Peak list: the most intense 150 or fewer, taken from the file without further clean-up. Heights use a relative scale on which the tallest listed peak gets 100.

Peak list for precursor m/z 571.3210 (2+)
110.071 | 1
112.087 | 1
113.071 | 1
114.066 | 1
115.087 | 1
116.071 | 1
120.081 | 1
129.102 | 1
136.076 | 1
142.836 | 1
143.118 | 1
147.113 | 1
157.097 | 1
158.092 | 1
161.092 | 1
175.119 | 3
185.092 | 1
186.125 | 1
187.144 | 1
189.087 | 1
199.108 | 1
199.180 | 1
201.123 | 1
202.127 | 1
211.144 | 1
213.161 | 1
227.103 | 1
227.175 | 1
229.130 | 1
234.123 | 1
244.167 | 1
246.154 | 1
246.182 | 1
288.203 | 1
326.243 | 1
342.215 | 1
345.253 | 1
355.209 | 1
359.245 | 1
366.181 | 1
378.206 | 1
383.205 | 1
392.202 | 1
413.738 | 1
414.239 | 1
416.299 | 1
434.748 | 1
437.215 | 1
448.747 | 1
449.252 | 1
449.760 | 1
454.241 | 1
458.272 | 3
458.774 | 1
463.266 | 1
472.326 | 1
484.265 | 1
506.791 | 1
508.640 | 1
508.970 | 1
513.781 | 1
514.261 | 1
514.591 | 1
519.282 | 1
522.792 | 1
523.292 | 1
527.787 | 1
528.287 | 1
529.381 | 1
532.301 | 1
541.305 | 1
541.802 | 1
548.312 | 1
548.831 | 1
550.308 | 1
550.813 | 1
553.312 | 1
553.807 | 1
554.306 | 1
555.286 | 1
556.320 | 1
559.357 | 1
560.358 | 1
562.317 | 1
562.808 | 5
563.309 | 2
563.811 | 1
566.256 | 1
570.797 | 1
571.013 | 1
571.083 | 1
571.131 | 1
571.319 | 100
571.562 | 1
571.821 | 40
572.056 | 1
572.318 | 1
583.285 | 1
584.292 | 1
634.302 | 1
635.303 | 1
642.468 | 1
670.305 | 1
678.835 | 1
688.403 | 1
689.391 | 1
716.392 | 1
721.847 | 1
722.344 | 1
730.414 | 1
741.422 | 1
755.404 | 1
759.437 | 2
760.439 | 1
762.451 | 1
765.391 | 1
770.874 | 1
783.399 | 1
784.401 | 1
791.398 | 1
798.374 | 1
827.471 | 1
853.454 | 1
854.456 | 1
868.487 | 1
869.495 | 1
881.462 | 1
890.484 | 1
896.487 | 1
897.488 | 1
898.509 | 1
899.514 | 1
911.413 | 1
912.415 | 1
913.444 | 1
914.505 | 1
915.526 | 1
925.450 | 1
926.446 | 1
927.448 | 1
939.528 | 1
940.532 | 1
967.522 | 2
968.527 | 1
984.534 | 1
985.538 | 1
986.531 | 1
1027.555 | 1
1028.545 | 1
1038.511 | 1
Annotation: 571.32 is precursor²⁺, 571.82 is precursor²⁺ M+1, 562.81 is precursor-NH3²⁺, 458.27 is y8²⁺, 175.12 is y1, 967.52 is b9, 759.44 is y7, 563.31 is precursor-NH3²⁺ M+1, 783.40 is b7, 896.49 is b8, 562.32 is precursor-H2O²⁺, 458.77 is y8²⁺ M+1, 559.36 is y5, 1027.56 is y9-NH3, 383.21 is b3, 898.51 is y8-NH3, 968.53 is b9 M+1, 939.53 is a9, 201.12 is internal-SI, 583.29 is b5, 688.40 is y6, 229.13 is y2-NH3, 227.10 is b2, 760.44 is y7 M+1, 897.49 is b8 M+1, 199.11 is a2, 342.22 is y3-NH3, 784.40 is b7 M+1, 522.79 is y9²⁺, 755.40 is a7, 158.09 is y1-NH3, 366.18 is b3-NH3, 868.49 is a8, 392.20 is b7²⁺, 448.75 is b8²⁺, 940.53 is a9 M+1, 227.18 is internal-IL, 199.18 is internal-IL-CO, 449.76 is y8-NH3²⁺, 899.51 is y8-NH3 M+1, 112.09 is immonium R-NH3, 246.15 is y2, 560.36 is y5 M+1, 572.32 is precursor²⁺ M+2, 523.29 is y9²⁺ M+1, 359.25 is y3, 202.13 is internal-SI M+1, 555.29 is a5, 472.33 is y4, 484.27 is b9²⁺, 584.29 is b5 M+1, 437.22 is b4-NH3, 741.42 is y7-H2O, 869.50 is a8 M+1, 355.21 is a3, 449.25 is b8²⁺ M+1, 563.81 is precursor-NH3²⁺ M+2, 566.26 is b5-NH3, 765.39 is b7-H2O, 454.24 is b4
ID: PERAESILAR - 99%
Chemical formula: C48H84N16O16 | Theoretical neutral mass: 1140.6251 Da | Precursor error: +2.0 ppm | Bonds covered: 9 of 9 | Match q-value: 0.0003 | Source protein: 2-deoxy-D-gluconate 3-dehydrogenase (Celly_0409, F0RIB8) | Position in protein: 206-215 | Species: Cellulophaga lytica | Measured neutral mass: 1140.627 Da | Cleavage: one end was not made by the enzyme | Order not shown by the fragments: none

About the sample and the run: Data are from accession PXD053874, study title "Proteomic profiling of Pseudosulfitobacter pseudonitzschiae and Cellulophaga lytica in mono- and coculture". The study covers Cellulophaga lytica and Pseudosulfitobacter pseudonitzschiae. For digestion, trypsin was used. Measured on Orbitrap Exploris 480 (HCD).